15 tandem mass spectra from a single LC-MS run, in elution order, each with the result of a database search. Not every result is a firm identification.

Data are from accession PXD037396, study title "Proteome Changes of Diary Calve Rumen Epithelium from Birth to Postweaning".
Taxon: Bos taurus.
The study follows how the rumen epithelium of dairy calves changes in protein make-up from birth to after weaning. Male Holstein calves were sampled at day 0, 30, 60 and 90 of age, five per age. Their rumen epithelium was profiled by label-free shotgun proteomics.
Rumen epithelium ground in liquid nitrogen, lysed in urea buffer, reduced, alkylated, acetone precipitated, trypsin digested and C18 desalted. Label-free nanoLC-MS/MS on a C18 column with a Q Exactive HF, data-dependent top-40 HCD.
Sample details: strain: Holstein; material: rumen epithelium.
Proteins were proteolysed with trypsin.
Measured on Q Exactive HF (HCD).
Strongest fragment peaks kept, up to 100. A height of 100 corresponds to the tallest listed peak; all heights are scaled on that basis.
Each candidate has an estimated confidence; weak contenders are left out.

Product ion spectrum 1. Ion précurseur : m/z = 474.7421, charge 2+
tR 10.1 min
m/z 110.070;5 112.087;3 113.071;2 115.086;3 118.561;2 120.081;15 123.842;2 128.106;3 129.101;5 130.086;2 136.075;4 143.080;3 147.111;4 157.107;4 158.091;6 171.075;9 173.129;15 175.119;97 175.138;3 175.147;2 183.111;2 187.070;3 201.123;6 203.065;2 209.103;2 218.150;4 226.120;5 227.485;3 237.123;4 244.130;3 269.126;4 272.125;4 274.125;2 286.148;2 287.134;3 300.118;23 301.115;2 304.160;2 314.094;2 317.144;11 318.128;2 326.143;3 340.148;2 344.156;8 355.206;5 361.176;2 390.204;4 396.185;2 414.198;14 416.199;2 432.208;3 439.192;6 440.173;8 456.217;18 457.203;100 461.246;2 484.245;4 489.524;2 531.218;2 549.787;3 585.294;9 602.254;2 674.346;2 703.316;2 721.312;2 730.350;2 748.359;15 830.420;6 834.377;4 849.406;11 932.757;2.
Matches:
* VTYTEHAK (confidence 99%)
Annotation:
Imm-H	110.070
y1-H2O	129.101
y1-NH3	130.086
Imm-Y	136.075
y1	147.111
a2	173.129
b2-H2O	183.111
b2	201.123
y2	218.150
y3	355.206
y7-H2O++	416.199
y4	484.245
y5	585.294
y6-H2O	730.350
y6	748.359
y7	849.406

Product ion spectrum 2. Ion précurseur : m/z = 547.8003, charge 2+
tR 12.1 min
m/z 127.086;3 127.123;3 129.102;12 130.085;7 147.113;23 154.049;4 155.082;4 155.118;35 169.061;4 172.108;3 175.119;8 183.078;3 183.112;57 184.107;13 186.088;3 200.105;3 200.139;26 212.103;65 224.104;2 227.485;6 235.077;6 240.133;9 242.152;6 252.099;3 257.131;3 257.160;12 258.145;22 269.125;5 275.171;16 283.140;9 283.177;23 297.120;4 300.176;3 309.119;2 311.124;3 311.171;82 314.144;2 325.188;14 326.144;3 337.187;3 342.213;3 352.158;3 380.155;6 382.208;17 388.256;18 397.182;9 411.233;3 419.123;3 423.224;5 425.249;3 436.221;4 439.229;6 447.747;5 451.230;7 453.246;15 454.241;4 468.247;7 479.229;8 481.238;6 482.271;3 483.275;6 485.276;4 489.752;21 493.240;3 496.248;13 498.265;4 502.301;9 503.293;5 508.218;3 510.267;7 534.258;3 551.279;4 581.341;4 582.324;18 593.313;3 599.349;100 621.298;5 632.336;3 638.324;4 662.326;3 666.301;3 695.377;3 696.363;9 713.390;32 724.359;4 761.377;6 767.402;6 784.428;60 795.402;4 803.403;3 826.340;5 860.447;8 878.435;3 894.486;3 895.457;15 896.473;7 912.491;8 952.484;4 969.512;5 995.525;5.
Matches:
* [+26.0157]-VGQANPNLQK (confidence 90%)
Annotation:
y1-H2O	129.102
y1-NH3	130.085
y1	147.113
a2	155.118
int(QA-CO)	172.108
b2	183.112
int(NP-CO)	184.107
int(GQ)	186.088
int(QA)	200.105
int(NP)	212.103
int(LQ)	242.152
y2-H2O	257.160
y2-NH3	258.145
y2	275.171
int(ANP)	283.140
a3	283.177
y5++	300.176
b3	311.171
int(QAN)	314.144
int(PNL)	325.188
int(NPN)	326.144
b4	382.208
y3	388.256
int(ANPN)	397.182
int(NPNL)	439.229
int(PNLQ)	453.246
b5-NH3	479.229
y4-NH3	485.276
b5	496.248
y4	502.301
y5-NH3	582.324
b6	593.313
y5	599.349
y6-NH3	696.363
y6	713.390
y7-NH3	767.402
y7	784.428
b8-NH3	803.403
y8-NH3	895.457
y8	912.491
y9-NH3	952.484
y9	969.512

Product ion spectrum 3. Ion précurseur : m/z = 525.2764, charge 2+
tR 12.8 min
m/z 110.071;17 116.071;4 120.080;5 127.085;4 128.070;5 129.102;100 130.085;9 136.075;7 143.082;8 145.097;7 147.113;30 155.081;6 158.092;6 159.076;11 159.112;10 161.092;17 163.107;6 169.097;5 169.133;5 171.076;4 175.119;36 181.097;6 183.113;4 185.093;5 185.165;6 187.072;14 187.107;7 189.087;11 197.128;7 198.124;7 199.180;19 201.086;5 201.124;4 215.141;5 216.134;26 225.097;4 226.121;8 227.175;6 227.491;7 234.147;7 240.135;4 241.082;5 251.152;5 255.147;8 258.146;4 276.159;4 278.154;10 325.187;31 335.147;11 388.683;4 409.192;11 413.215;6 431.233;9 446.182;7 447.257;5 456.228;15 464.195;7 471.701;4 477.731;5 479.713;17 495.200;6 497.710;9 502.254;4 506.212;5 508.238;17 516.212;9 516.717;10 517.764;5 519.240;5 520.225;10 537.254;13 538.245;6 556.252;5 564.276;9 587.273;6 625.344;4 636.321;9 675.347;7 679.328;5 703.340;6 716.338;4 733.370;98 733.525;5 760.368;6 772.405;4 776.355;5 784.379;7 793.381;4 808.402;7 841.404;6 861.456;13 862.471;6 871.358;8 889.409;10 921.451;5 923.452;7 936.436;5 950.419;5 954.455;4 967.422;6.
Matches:
* TSKPVQMMK (confidence 99%)
Annotation:
y1-H2O	129.102
y1-NH3	130.085
y1	147.113
a2	161.092
b2-H2O	171.076
b2	189.087
y2	278.154
int(PVQ)	325.187
y3	409.192
y7++	431.233
int(PVQM)	456.228
y4-H2O	519.240
y4-NH3	520.225
y4	537.254
y5	636.321
y6-NH3	716.338
y6	733.370
b7	772.405
y7	861.456

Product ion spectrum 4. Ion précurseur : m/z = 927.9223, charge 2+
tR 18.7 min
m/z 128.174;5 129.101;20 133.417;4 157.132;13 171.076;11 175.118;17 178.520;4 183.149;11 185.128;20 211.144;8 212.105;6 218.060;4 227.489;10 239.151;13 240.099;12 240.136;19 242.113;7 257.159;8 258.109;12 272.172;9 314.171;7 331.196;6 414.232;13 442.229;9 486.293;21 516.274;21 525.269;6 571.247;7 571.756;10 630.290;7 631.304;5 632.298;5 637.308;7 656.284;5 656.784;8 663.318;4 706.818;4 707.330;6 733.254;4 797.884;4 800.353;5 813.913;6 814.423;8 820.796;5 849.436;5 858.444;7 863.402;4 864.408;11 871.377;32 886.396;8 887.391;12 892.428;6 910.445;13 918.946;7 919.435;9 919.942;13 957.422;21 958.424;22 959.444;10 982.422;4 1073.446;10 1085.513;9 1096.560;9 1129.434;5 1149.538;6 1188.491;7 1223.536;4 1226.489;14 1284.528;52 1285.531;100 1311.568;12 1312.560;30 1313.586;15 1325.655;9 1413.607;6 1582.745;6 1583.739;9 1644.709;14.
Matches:
* ALEQKPDDAPYYC[+57.0215]QR with an M+1 precursor (confidence 85%)
Annotation:
a2	157.132
y1	175.118
b2	185.128
b3	314.171
a4	414.232
b4	442.229
y11++	706.818
y6	886.396
y7	957.422
y7 isotope	958.424
y10	1284.528
y10 isotope	1285.531

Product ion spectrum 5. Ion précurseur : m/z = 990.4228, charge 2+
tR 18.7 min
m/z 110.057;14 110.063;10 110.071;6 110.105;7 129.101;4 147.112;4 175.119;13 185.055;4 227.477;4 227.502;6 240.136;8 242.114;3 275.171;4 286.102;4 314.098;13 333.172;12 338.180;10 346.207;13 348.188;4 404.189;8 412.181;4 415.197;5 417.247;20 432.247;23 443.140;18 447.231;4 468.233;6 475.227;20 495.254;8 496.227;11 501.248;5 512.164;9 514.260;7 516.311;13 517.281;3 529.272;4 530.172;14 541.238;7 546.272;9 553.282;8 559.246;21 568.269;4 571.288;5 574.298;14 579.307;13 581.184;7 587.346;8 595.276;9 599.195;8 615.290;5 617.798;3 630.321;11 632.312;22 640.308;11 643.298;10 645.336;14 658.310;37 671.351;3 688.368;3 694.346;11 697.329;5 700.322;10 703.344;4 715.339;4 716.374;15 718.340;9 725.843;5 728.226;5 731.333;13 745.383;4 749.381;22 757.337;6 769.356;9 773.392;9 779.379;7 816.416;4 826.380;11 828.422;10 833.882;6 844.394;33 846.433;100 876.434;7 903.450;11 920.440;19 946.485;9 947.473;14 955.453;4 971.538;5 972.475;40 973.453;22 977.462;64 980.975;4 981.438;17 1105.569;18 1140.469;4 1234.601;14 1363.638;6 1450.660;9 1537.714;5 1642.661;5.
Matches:
* SN[-17.0265]EESSEEKGPEVQEYR (confidence 70%)
Annotation:
y1	175.119
b2	185.055
a3	286.102
b3	314.098
y2	338.180
b4	443.140
b5-H2O	512.164
b5	530.172
y9++	553.282
y4	595.276
b6-H2O	599.195
y10++	617.798
y5	694.346
y12++	725.843
b7-H2O	728.226
y13++	769.356
y14++	833.882
y7	920.440
y8	977.462
y9	1105.569
y10	1234.601
y11	1363.638
y12	1450.660
y13	1537.714
b15	1642.661

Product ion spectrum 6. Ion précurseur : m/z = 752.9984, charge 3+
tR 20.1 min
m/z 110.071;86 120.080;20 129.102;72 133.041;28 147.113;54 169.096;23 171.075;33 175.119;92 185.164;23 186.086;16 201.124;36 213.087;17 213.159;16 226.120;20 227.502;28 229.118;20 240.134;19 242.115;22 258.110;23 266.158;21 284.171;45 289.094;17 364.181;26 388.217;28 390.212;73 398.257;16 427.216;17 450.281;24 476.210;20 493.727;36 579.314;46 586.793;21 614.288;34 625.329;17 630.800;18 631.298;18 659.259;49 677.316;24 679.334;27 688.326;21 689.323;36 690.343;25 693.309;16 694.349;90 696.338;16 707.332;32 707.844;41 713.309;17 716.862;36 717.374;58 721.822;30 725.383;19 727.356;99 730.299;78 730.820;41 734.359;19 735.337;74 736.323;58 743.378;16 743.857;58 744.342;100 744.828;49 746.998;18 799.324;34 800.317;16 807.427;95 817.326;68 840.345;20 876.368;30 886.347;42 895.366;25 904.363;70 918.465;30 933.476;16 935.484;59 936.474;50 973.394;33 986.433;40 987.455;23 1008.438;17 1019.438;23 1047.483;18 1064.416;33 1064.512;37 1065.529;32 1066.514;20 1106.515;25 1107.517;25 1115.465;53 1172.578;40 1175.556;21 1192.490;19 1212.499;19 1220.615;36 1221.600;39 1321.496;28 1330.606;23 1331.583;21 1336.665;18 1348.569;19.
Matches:
* EREEDASSC[+57.0215]QEQLDEFRK with an M+1 precursor (confidence 80%)
* EREEDASSC[+57.0215]QEQ[+0.9840]LDEFRK (confidence 5%)
A deamidated peptide is hard to tell from a heavier isotope of the unmodified one.
Annotation (first sequence):
Imm-F	120.080
y1-H2O	129.102
Imm-C(cam)	133.041
y1	147.113
y3	450.281
y4	579.314
b5	659.259
y5-NH3	677.316
y5	694.349
b6	730.299
precursor-NH3+++	746.998
b7-H2O	799.324
y6	807.427
b7	817.326
a8	876.368
b8-H2O	886.347
b8	904.363
y7-NH3	918.465
y7	935.484
y9-NH3	1175.556
b11	1321.496

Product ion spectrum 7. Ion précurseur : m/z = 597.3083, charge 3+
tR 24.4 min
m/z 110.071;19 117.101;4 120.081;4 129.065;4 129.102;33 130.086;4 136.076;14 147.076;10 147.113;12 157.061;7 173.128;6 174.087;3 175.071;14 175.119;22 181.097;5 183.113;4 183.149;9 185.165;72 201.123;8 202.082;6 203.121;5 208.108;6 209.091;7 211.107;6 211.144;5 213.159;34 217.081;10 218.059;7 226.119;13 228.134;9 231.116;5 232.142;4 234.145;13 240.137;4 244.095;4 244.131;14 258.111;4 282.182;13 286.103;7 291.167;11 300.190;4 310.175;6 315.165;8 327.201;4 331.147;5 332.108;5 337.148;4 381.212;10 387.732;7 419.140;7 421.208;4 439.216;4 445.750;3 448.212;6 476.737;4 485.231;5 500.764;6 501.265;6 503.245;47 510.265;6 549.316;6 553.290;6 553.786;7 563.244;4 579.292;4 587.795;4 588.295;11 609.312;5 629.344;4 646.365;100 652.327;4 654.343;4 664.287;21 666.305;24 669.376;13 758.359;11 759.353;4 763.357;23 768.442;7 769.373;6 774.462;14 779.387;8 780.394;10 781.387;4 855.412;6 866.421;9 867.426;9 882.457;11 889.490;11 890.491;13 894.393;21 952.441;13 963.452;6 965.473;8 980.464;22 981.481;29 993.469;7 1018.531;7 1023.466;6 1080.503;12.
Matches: none found

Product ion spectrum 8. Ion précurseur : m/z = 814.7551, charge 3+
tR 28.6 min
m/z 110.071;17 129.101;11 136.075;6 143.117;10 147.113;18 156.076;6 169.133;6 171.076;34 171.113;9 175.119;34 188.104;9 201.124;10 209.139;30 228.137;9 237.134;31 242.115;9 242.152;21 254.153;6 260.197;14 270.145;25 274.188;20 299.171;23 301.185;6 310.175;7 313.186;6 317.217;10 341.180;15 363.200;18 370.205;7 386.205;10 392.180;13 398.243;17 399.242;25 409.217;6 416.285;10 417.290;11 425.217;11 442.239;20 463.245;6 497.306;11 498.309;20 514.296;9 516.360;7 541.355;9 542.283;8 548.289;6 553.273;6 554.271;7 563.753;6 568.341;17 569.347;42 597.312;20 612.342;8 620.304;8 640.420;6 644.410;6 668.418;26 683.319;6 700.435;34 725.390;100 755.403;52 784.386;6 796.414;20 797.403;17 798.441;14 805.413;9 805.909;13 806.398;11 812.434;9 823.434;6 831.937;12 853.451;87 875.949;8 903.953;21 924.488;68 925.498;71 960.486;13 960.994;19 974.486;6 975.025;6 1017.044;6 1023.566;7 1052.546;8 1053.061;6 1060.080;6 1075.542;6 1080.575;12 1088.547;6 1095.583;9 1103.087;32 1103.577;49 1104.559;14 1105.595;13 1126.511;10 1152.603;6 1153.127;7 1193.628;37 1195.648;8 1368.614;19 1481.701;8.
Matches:
* HVTAILGSPPAARPPC[+57.0215]GLQATGGGR with an M+1 precursor (confidence 30%)
Annotation:
Imm-H	110.071
y1	175.119
a2	209.139
b2	237.134
b4	409.217
y17++	831.937
y19++	903.953
y20++	960.486
y20++ isotope	960.994
y21++	1017.044
y22++	1052.546
y23++	1103.087
b23++	1105.595
y24++	1152.603

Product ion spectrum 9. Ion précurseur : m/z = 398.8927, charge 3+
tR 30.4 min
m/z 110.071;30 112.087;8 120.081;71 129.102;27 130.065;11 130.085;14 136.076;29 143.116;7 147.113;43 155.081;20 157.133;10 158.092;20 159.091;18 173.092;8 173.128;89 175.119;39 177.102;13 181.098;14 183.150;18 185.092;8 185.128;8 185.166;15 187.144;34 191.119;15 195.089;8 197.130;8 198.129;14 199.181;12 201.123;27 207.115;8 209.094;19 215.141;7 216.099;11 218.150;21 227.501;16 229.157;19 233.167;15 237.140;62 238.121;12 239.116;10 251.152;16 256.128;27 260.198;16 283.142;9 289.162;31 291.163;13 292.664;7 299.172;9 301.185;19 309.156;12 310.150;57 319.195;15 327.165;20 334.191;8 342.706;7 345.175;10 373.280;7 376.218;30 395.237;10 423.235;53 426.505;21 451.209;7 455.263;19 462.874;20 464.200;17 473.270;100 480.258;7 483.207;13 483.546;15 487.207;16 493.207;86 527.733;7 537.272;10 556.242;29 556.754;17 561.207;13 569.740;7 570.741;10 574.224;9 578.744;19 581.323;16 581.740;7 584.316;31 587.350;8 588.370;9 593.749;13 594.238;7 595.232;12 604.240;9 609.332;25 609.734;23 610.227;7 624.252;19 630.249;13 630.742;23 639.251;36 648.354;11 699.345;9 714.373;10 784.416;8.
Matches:
* TAHLWIPGTAK (confidence 99%)
Annotation:
Imm-H	110.071
y1-H2O	129.102
y1-NH3	130.085
y1	147.113
b2-H2O	155.081
Imm-W	159.091
b2	173.092
y2-NH3	201.123
y2	218.150
y5++	237.140
int(PGT)	256.128
y3-H2O	301.185
b3	310.150
y3	319.195
int(PGTA)	327.165
y4	376.218
a4	395.237
b4	423.235
y5-H2O	455.263
y5	473.270
b9-H2O++	480.258

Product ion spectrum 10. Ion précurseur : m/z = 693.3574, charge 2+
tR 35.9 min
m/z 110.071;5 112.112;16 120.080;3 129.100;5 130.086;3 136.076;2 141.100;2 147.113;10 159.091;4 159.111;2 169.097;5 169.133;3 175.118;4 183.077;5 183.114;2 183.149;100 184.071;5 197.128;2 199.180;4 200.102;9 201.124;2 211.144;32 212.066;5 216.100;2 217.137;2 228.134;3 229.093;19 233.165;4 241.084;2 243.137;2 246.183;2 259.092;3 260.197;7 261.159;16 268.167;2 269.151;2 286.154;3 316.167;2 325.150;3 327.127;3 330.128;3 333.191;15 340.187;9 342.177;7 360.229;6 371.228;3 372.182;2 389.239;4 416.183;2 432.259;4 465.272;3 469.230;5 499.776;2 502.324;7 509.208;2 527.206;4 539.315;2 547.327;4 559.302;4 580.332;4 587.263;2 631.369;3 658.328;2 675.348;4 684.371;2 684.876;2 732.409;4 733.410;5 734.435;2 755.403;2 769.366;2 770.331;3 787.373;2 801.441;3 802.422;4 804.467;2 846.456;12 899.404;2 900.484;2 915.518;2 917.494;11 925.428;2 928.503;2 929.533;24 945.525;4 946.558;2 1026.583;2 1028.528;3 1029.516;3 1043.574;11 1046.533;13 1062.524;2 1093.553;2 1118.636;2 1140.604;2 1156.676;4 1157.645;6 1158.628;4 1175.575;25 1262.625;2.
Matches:
* [+26.0157]-ALEEANTELELK (confidence 85%)
Annotation:
y1-NH3	130.086
y1	147.113
a2	183.149
b2	211.144
int(NT)	216.100
int(EE-H2O)	241.084
int(EE)	259.092
y2	260.197
int(EEA)	330.128
b3	340.187
y3-H2O	371.228
y3	389.239
b4	469.230
y4	502.324
y5	631.369
y6	732.409
y7	846.456
y8	917.494
y9-H2O	1028.528
y9-NH3	1029.516
y9	1046.533
y10	1175.575

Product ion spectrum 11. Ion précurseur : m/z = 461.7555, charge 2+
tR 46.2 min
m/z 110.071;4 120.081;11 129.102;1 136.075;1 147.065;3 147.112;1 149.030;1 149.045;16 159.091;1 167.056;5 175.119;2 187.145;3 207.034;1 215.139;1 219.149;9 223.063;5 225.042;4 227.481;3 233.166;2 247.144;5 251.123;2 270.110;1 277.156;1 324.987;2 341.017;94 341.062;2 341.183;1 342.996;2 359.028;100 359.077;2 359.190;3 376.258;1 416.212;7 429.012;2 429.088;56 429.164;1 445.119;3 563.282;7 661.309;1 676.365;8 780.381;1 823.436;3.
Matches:
* VFIFGPDK (confidence 90%)
Annotation:
Imm-F	120.081
y1-H2O	129.102
y1	147.112
a2	219.149
b2	247.144
y3-H2O	341.183
y3	359.190
y4	416.212
y5	563.282
y6	676.365
y7	823.436

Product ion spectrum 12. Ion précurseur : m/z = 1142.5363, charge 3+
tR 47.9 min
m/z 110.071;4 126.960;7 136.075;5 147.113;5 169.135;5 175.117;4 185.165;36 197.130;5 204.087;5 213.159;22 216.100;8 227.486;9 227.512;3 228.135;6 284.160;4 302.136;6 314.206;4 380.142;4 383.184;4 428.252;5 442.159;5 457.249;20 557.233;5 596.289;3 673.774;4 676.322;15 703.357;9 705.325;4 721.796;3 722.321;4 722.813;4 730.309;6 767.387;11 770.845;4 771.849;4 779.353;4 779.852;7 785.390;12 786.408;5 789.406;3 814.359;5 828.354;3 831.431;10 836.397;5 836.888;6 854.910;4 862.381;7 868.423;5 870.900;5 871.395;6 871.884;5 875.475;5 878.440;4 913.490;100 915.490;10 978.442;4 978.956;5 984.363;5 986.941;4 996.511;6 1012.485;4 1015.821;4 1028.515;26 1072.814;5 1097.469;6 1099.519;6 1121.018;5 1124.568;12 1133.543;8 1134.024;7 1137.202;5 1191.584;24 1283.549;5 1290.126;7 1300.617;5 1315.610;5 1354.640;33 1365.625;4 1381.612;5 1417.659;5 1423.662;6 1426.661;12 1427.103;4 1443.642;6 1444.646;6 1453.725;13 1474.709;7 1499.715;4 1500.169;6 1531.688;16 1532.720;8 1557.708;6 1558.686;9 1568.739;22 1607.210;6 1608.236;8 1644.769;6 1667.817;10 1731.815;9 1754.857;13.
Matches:
* VITNFNSAHDTDQN[+0.9840]LSVDVYYDPLGRPMDK (confidence 65%)
* VITNFNSAHDTDQ[+0.9840]NLSVDVYYDPLGRPMDK (confidence 15%)
* VITNFNSAHDTDQNLSVDVYYDPLGRPMDK with an M+1 precursor (confidence 10%)
Annotation (first sequence):
Imm-H	110.071
Imm-Y	136.075
y1	147.113
a2	185.165
b2	213.159
int(TN)	216.100
int(SVD)	302.136
b3	314.206
b4	428.252
int(YYD)	442.159
y8++	457.249
y10++	596.289
y6	703.357
b13++	722.321
b14-H2O++	770.845
b14++	779.852
b15++	836.397
b16-H2O++	870.900
b16-NH3++	871.395
y8	913.490
b18-NH3++	978.442
b18++	986.941
y9	1028.515
b10	1099.519
y10	1191.584
b12	1315.610
y11	1354.640
b25-H2O++	1381.612
y25-NH3++	1417.659
b13	1443.642
b13 isotope	1444.646
y12	1453.725
b14	1558.686
y13	1568.739
y28++	1607.210
y14	1667.817
y15	1754.857

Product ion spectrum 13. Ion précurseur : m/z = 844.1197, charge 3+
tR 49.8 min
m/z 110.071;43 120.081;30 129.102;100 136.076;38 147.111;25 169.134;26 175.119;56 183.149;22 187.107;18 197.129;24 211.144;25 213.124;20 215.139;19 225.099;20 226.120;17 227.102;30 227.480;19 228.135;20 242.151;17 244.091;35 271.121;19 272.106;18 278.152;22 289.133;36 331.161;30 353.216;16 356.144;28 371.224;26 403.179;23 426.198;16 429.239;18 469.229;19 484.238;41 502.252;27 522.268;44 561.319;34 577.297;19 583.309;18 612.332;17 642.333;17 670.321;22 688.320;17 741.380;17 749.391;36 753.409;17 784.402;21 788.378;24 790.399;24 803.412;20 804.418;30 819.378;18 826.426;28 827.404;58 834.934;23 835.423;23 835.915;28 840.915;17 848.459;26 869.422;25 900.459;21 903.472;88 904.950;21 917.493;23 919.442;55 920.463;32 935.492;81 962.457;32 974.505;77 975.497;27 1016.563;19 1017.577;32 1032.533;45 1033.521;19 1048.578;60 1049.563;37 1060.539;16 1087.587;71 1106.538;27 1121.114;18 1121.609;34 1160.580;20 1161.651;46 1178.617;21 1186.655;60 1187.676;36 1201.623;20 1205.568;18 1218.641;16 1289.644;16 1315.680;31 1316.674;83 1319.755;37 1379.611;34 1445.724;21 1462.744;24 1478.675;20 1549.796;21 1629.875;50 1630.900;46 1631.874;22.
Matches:
* KC[+57.0215]PSADLKPEEILISVNIPYSR with an M+1 precursor (confidence 90%)
Annotation:
Imm-Y	136.076
y1	175.119
b2-H2O	271.121
b2-NH3	272.106
b2	289.133
y4	522.268
b13++	741.380
y6	749.391
y7	848.459
b8	900.459
y8-H2O	917.493
y8	935.492
y9	1048.578
y20++	1121.114
y20++ isotope	1121.609
y10	1161.651
y14	1629.875

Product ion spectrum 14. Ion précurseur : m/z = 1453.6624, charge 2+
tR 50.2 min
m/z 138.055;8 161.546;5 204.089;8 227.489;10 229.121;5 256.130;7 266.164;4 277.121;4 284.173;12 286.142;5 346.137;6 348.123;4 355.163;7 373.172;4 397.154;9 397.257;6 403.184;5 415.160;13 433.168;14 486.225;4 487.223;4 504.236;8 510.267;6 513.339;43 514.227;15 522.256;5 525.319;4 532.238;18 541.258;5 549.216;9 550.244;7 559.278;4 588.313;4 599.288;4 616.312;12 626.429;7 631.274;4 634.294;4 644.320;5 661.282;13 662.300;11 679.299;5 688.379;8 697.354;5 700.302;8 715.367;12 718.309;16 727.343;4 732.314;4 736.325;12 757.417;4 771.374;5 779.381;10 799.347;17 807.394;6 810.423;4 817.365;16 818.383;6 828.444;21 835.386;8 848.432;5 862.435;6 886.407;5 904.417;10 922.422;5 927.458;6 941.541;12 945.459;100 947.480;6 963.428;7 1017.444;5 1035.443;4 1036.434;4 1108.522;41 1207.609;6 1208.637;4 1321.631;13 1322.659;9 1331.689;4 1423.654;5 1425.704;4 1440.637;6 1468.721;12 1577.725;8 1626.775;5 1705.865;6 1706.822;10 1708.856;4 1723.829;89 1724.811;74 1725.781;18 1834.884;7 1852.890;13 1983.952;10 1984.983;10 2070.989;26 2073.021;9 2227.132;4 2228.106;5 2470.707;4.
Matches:
* EFSSVEGVSMEPGTFNVYPC[+57.0215]YQLHK with an M+1 precursor (confidence 99%)
Annotation:
int(VE)	229.121
int(PGT)	256.130
y2-H2O	266.164
b2	277.121
y2	284.173
int(VEG)	286.142
b3-H2O	346.137
int(SME)	348.123
int(SVEG)	373.172
y3	397.257
int(SSVE)	403.184
b4-H2O	433.168
a5	522.256
y4	525.319
b5-H2O	532.238
int(PC[+57.0215]YQ)	549.216
b5	550.244
int(PGTFNV)	616.312
b6-H2O	661.282
int(PC[+57.0215]YQL)	662.300
b6	679.299
y5	688.379
b7-H2O	718.309
b7	736.325
a8	807.394
b8-H2O	817.365
b8	835.386
b9-H2O	904.417
b9	922.422
y7	945.459
b10-H2O	1035.443
y8	1108.522
y9	1207.609
y10	1321.631
y11	1468.721
y13	1626.775
y14-NH3	1706.822
y14	1723.829
y15-H2O	1834.884
y15	1852.890

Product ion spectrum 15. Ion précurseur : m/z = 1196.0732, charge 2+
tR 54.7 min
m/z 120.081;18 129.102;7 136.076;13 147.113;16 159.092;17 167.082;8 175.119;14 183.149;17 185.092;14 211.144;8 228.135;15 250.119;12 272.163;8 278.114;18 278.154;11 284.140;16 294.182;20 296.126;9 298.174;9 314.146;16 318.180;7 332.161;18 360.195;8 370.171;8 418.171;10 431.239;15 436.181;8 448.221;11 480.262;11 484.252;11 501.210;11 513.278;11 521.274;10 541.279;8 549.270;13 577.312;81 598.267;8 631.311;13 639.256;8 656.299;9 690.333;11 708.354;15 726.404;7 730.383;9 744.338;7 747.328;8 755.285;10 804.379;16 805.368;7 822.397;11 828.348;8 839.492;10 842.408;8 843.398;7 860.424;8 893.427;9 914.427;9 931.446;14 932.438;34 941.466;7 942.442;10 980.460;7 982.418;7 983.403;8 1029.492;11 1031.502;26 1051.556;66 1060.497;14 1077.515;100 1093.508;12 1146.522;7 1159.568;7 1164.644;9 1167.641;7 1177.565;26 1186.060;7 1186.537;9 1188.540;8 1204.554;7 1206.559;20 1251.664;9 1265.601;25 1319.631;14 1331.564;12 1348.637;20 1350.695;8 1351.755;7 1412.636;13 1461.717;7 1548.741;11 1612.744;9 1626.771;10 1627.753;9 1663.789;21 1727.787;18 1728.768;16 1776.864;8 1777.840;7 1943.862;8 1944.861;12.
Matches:
* NYTGLIDSLM[+15.9949]AYVQNC[+57.0215]VAANR with an M+2 precursor (confidence 99%)
Annotation:
Imm-Y	136.076
y1	175.119
a2	250.119
b2	278.114
int(LM[+15.9949]A)	332.161
y3	360.195
b4-H2O	418.171
y4	431.239
b4	436.181
y5-NH3	513.278
a5	521.274
b5	549.270
y6	690.333
y7	804.379
y8	932.438
y9	1031.502
b11-H2O	1177.565
precursor-H2O++	1186.060
precursor-NH3++	1186.537
y11	1265.601
y12-CH4SO	1348.637
y12	1412.636
y13-CH4SO	1461.717
y14	1612.744
y15-CH4SO	1663.789
y15	1727.787
y16-CH4SO	1776.864